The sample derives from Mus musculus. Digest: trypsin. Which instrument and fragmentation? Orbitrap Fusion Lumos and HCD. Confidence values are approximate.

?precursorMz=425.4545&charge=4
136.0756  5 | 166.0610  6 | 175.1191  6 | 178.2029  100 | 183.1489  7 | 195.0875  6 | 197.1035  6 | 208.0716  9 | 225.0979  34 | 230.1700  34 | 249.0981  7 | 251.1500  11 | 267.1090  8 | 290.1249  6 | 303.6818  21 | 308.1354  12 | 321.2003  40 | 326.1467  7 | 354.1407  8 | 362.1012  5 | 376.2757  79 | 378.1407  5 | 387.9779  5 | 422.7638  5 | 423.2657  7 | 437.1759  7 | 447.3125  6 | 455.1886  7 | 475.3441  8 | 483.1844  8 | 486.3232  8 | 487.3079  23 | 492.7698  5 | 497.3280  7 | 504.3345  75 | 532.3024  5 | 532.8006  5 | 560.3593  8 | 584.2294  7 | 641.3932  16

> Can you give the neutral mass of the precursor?
Neutral mass: 1697.789 Da; formula: (m/z − 1.00728) × 4.

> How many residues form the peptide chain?
Residues: 12.

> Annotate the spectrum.
y1: 376.2757
y2: 504.3345
y3: 641.3932
y3^2: 321.2003
y6^2: 492.7698
b3: 326.1467
b4: 455.1886
b5: 584.2294
y2-18: 486.3232
y2-17: 487.3079
b3-18: 308.1354
b4-18: 437.1759
int SH-28: 197.1035
int SH: 225.0979
int HE-18: 249.0981
int LH: 251.1500
int HE: 267.1090
int SHE: 354.1407
int MDD: 362.1012
int SHEE: 483.1844
whole tag: 230.1700

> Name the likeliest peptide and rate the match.
1. TSHEEMDDLHQK(+229.16), probability 0.99

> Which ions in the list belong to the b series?
b3, b4 and b5.

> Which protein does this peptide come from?
GRIP and coiled-coil domain-containing protein 2 (Gcc2, Q8CHG3), residues 600 to 611.

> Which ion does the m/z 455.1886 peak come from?
Ion: b4. m/z: 455.1886. Corresponds to the first 4 residues (TSHE), charge 1+.

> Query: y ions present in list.
y1, y2, y3 and y6.